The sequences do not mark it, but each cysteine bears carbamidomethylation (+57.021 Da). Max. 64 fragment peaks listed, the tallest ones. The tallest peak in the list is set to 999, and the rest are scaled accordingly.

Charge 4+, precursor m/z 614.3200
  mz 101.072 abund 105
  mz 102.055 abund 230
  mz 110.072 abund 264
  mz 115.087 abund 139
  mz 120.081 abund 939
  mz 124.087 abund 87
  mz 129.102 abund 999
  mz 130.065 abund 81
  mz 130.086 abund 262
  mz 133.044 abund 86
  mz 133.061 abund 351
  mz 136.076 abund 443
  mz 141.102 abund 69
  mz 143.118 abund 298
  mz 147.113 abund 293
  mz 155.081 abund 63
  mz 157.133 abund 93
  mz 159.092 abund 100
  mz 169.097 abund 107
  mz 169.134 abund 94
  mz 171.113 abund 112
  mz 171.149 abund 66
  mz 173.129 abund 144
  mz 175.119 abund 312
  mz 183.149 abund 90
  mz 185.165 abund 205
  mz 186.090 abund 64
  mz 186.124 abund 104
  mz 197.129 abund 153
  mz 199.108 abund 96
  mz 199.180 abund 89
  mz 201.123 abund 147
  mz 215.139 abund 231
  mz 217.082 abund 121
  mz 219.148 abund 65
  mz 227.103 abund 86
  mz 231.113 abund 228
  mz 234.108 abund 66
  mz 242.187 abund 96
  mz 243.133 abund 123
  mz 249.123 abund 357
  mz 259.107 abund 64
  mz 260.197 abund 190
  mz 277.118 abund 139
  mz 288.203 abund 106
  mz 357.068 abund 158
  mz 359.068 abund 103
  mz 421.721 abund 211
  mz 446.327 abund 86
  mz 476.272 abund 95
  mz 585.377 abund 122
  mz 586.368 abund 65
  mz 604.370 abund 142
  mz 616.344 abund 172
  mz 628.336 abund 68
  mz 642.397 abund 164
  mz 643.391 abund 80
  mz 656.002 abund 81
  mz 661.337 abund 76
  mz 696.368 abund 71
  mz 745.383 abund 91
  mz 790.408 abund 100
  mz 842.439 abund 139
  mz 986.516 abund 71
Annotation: 129.102 -> y1-H2O, 120.081 -> imm. F, 249.123 -> a2, 147.113 -> y1, 130.086 -> y1-NH3, 102.055 -> a1, 260.197 -> y2, 604.370 -> y5, 277.118 -> b2, 242.187 -> y2-H2O, 476.272 -> y4, 259.107 -> b2-H2O
Best candidate: EFVISDRKELEEDFIKSELK - 0.90
Precursor error: -7.4 ppm
Bond coverage: 5 of 19
From protein: Coactosin-like protein (COTL1, Q14019)
Position in protein: 111-130
Precursor neutral mass: 2453.251 Da
Residues whose order the peaks leave open: E1-F2, V3-I15, S17-E18

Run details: Sampled organism(s): Homo sapiens. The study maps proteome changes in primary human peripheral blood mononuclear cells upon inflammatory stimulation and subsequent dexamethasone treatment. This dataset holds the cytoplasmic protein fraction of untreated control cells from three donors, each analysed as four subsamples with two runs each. Conditions of this sample: material: peripheral blood mononuclear cells; treatment: untreated control; extract: cytoplasmic proteins; method: LC-MS/MS, Q Exactive. Protease for the digest: trypsin. Fragmentation mode: HCD.